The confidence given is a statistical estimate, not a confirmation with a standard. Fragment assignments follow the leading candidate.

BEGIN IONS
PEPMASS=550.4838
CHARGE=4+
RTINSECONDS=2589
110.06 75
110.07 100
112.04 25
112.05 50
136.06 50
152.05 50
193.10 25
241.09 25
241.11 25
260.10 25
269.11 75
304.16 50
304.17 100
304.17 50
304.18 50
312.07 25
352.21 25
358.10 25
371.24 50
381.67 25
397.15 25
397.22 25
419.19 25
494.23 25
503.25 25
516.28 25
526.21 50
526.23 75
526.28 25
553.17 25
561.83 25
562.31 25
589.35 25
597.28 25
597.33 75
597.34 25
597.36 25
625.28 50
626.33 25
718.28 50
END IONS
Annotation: [(304.16, "y2"), (419.19, "y3"), (269.11, "b2"), (526.21, "b4"), (625.28, "b5"), (381.67, "b6^2"), (718.28, "y6-98"), (494.23, "b9-18^2"), (241.11, "a2"), (597.28, "a5")]
Matches:
#1 HMQEVHGVSIQHDS(ph)DDER, low
#2 HMQEVHGVS(ph)IQHDSDDER, low
Localization is not certain.
Protein's organism: Chlamydomonas reinhardtii

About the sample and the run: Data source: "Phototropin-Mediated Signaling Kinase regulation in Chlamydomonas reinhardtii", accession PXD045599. Species: Chlamydomonas reinhardtii. Proteolysis: trypsin. Spectra were acquired on TripleTOF 5600.